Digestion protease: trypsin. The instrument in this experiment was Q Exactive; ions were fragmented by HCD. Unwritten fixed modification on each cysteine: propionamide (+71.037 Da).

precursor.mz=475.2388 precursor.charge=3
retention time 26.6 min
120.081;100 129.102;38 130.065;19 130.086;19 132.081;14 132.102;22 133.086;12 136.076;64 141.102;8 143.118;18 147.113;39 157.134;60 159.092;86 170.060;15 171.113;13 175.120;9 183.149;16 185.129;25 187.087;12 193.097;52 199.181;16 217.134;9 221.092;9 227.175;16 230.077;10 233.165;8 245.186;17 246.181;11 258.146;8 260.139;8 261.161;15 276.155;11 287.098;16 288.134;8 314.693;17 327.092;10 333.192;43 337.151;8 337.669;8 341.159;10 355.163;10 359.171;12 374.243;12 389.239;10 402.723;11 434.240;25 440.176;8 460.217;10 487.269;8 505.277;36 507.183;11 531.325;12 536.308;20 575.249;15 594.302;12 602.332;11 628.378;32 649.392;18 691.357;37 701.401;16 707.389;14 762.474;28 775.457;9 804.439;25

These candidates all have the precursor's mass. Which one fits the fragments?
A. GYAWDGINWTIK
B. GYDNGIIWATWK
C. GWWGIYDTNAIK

GYDNGIIWATWK (B).

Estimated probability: 0.99
Matched peaks:
y1-H2O	129.10
y1-NH3	130.09
Y immonium	136.08
y1	147.11
W immonium	159.09
a2	193.10
b2	221.09
int DNG	287.10
y2	333.19
y5-NH3^2+	337.67
int WAT-H2O	341.16
int WAT	359.17
y6^2+	402.72
y3	434.24
y4-H2O	487.27
y4	505.28
b5	507.18
y5	691.36
y6	804.44